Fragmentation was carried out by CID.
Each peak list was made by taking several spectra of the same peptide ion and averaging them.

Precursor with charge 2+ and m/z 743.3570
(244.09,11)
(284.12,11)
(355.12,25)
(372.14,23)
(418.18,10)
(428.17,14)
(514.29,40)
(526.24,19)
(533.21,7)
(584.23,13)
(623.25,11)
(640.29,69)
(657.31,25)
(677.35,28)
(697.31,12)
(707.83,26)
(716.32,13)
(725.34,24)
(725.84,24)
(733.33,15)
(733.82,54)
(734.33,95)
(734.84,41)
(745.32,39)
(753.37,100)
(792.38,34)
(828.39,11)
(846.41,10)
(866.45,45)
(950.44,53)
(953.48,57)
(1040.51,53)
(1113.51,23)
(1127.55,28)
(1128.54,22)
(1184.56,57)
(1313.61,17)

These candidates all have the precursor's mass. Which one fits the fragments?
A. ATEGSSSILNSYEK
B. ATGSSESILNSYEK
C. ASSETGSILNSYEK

ATEGSSSILNSYEK, labeled A. Totals of matched b and y ions: 14 for A, 11 for B and 9 for C.

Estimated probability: 0.99
Peak labels:
mz,ion
526.24,y4+
640.29,y5+
753.37,y6+
866.45,y7+
953.48,y8+
1040.51,y9+
1127.55,y10+
1184.56,y11+
1313.61,y12+
657.31,y12++
707.83,y13++
533.21,b6+
733.33,b8+
846.41,b9+
284.12,b3-H2O+
428.17,b5-H2O+
828.39,b9-H2O+
734.84,precursor-NH3++
1128.54,y10+ M+1